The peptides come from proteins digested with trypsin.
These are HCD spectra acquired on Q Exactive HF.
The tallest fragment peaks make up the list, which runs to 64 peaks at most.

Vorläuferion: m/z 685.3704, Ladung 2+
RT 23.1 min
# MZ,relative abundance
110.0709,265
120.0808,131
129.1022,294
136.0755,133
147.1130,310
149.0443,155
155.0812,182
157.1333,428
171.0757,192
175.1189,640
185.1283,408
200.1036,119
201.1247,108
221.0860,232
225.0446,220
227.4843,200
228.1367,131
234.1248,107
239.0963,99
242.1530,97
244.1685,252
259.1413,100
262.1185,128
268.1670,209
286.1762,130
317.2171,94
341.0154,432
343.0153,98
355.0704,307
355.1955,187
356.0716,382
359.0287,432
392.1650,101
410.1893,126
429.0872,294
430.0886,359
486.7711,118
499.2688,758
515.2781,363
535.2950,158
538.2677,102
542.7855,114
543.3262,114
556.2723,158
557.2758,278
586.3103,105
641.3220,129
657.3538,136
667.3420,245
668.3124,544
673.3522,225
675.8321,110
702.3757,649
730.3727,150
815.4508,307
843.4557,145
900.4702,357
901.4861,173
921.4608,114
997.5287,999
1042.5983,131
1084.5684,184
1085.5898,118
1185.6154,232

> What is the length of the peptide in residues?
A total of 15 residues.

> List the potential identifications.
* AITSPGGLSAPSSPK: 0.99

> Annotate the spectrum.
129.1022 is y1-H2O, 147.1130 is y1, 157.1333 is a2, 185.1283 is b2, 244.1685 is y2, 268.1670 is b3-H2O, 286.1762 is b3, 355.1955 is b4-H2O, 499.2688 is y11++, 515.2781 is y5, 542.7855 is y12++, 673.3522 is y7, 843.4557 is y9, 900.4702 is y10, 997.5287 is y11, 1084.5684 is y12, 1185.6154 is y13

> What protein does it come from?
Crystallin beta-gamma domain containing 2 (CRYBG2, A0A3Q1MVS6), residues 773 to 787.